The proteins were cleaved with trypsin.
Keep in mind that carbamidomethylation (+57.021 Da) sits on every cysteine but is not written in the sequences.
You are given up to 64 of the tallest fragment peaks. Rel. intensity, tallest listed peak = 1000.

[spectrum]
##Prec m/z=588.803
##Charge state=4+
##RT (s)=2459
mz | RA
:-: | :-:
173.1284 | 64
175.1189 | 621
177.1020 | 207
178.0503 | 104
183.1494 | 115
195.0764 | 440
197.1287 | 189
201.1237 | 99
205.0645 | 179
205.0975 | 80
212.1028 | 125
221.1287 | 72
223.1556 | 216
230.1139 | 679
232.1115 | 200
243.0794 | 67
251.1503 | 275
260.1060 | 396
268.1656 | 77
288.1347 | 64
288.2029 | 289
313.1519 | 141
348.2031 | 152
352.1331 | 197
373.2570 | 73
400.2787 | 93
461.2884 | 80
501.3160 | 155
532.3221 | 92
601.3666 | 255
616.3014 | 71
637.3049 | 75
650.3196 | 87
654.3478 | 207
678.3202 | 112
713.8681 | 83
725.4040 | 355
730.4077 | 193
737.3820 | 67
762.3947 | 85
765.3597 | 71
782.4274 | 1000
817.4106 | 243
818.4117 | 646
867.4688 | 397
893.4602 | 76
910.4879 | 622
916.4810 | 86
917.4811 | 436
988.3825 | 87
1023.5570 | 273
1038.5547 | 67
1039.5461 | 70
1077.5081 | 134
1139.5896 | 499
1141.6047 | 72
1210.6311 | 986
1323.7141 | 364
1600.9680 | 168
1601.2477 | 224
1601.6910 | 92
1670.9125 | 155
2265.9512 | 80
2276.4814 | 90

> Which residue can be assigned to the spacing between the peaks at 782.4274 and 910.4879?
The peaks are 128.0605 apart, matching glutamine (Q) with residue mass 128.0586.

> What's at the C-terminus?
Arginine (R)

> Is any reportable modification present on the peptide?
Yes, it bears oxidation on M3.

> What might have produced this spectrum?
TQM[Oxidation]GFTPLHLATQQGHSQVVR 99%

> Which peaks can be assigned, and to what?
y1 175.12; int GF-CO 177.10; int M[Oxidation]G 205.06; int GF 205.10; b2-H2O 212.10; int LH-CO 223.16; b2 230.11; int LH 251.15; b3-CH4SO 313.15; int PLH 348.20; int M[Oxidation]GF 352.13; y3 373.26; int PLHL 461.29; y4 501.32; int PLHLA 532.32; y6 725.40; y7 782.43; y8-NH3 893.46; y8 910.49; y9 1038.55; y10 1139.59; y11 1210.63; y12 1323.71; y15 1670.91

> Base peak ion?
That's y7 at m/z 782.4274, in other words the last 7 residues (GHSQVVR), charge 1+.

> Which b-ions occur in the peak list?
b2.

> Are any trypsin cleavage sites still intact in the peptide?
The peptide contains none.